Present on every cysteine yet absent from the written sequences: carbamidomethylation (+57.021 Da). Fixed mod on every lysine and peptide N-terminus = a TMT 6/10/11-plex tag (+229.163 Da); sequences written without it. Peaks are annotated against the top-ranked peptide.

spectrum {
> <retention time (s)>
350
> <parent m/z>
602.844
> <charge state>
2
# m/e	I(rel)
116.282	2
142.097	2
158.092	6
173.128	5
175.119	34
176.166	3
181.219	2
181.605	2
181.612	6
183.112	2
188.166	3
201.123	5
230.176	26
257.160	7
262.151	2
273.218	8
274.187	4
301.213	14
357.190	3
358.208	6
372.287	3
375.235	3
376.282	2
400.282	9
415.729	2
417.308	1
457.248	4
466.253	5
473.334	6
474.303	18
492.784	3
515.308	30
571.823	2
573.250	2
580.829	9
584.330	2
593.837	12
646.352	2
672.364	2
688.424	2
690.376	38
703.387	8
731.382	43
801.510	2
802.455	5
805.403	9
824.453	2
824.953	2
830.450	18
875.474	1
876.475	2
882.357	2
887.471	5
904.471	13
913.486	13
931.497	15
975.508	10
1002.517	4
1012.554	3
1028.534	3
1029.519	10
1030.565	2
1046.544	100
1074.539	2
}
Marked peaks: y1 +R (175.119), y2 +V (274.187), y3 +T (375.235), y4 +V (474.303), y6 +SE (690.376), y7 +D (805.403), y8 +V (904.471), b1 +A (301.213), b2 +V (400.282), b3 +D (515.308), b5 +SE (731.382), b6 +V (830.450), b7 +T (931.497), b8 +V (1030.565), y1-NH3 (158.092), y2-NH3 (257.160), y3-NH3 (358.208), y6-H2O (672.364), b4-H2O (584.330), b7-H2O (913.486), b8-H2O (1012.554), a2 (372.287), a5 (703.387), a6 (802.455), parent-H2O^2 (593.837), int. VT-CO (173.128), int. VT-H2O (183.112), int. VT (201.123)
Proposed peptides: {"AVDSEVTVR": 0.99}
Backbone bonds with an ion: 7 of 8 | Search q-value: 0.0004 | Protein: Asparagine--tRNA ligase (asnS, P58694) | Taxon: Escherichia coli | Stretches of unproven order: S4-E5

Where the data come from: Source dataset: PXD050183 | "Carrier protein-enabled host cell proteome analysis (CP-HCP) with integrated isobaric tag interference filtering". Taxonomy: Escherichia coli. The sample: strain: DH5-alpha; material: cell lysate digest; medium: LB broth. The peptides come from proteins digested with trypsin. The spectra come from Orbitrap Fusion, and fragmentation was by HCD.